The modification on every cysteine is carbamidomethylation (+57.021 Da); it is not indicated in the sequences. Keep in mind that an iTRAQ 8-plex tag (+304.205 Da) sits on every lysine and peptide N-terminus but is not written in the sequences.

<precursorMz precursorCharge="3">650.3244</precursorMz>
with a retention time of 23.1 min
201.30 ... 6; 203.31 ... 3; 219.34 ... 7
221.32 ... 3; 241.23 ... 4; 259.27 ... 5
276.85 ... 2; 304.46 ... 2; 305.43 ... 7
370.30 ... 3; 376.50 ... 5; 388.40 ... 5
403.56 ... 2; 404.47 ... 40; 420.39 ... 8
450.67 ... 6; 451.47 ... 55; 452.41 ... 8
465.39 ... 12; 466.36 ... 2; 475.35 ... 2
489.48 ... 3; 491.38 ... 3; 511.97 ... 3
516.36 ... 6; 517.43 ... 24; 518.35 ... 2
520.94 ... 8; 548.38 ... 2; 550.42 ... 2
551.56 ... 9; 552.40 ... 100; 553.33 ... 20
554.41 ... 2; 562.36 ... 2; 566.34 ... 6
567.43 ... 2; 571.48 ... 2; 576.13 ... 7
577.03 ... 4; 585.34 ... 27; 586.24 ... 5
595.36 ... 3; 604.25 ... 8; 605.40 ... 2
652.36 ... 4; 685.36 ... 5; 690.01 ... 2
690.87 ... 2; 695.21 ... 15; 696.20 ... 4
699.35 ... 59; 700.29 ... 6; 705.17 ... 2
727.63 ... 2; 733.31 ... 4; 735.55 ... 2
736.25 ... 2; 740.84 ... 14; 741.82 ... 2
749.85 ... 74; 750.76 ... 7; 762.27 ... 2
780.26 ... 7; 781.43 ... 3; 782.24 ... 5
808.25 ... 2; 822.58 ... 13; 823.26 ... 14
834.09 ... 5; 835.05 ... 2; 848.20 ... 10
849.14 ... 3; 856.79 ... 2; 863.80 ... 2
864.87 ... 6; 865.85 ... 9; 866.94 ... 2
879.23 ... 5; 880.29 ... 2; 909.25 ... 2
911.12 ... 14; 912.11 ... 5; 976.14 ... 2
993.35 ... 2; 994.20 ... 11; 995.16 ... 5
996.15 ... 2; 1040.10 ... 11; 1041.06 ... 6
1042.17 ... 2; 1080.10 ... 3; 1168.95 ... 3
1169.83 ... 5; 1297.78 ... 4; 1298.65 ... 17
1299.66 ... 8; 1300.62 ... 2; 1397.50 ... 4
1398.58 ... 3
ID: CTESEEEEVTK
ID confidence: 0.99
Cleavages seen: 9 of 10 | From protein: Ubiquitin carboxyl-terminal hydrolase (Usp14, Q5U2N2) | Protein positions: 257-267 | Neutral mass: 1947.951 Da | Residues whose order the peaks leave open: none
Annotated peaks: 552.40 = y2; 749.85 = b10²⁺; 699.35 = b9²⁺; 451.47 = y1; 585.34 = b7²⁺; 553.33 = y2 isotope; 1298.65 = b8; 695.21 = b3; 740.84 = b10-H2O²⁺; 465.39 = b1; 520.94 = b6²⁺; 1299.66 = b8 isotope; 452.41 = y1 isotope; 566.34 = b2; 782.24 = b4; 1397.50 = b9; 696.20 = b3 isotope; 1398.58 = b9 isotope; 466.36 = b1 isotope; 567.43 = b2 isotope

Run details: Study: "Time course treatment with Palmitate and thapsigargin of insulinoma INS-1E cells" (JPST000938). The sample was obtained from Rattus rattus. The sample: material: INS-1E insulinoma cells; strain: INS-1E. The protein sample was treated with trypsin for digestion. The mass spectrometer used was LTQ Orbitrap Velos, with CID as the fragmentation method. Fragments were measured at unit resolution, so match them within 0.5 m/z.